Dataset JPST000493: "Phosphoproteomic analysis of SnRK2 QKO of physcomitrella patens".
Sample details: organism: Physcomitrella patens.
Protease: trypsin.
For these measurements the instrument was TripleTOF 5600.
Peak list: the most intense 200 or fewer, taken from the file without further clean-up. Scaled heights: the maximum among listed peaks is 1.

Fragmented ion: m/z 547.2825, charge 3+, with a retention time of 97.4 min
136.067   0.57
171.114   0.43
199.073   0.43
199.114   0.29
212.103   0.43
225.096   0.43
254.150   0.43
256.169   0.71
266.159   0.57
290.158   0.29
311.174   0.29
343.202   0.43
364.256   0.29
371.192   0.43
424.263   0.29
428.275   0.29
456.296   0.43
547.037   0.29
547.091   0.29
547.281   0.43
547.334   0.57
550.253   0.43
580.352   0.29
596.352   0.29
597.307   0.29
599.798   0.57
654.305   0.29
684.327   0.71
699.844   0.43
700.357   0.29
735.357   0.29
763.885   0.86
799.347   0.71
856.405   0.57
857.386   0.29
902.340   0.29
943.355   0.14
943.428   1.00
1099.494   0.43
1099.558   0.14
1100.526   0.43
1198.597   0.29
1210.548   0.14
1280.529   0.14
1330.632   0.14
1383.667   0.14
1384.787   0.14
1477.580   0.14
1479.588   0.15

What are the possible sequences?
- LGATVVGVSGDSPESHK (confident, 99%)

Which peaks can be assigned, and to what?
b2: 171.114
int(VVG): 256.169
b4: 343.202
b5-H2O: 424.263
precursor^3+: 547.281
y11^2+: 550.253
b7-H2O: 580.352
y5: 597.307
y12^2+: 599.798
y6: 684.327
y14^2+: 699.844
y15^2+: 735.357
y16^2+: 763.885
y7: 799.347
y9: 943.428
y11: 1099.494
y12: 1198.597

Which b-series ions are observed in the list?
b2 and b4.

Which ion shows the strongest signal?
The ion at m/z 943.428 is y9, corresponding to the last 9 residues (SGDSPESHK), charge 1+.

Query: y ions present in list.
y5, y6, y7, y9, y11, y12, y14, y15 and y16.